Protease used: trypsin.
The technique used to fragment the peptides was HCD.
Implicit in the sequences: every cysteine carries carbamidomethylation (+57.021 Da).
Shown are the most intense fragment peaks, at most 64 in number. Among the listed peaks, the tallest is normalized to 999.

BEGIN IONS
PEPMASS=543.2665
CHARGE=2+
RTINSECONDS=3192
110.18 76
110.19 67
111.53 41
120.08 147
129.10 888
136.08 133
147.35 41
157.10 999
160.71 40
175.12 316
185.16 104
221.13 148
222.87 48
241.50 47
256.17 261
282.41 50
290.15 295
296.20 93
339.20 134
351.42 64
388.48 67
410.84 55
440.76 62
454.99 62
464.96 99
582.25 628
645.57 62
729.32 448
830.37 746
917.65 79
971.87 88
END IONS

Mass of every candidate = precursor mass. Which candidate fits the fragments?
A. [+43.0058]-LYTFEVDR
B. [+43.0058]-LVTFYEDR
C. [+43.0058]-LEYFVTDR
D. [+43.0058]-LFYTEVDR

The answer is B. Matched fragment ions of the b and y series: 3 for A, 7 for B, 3 for C and 3 for D.

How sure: 99%
Matched peaks:
m/z 120.08: immonium F
m/z 129.10: a1
m/z 136.08: immonium Y
m/z 157.10: b1
m/z 175.12: y1
m/z 256.17: b2
m/z 290.15: y2
m/z 339.20: b3-H2O
m/z 582.25: y4
m/z 729.32: y5
m/z 830.37: y6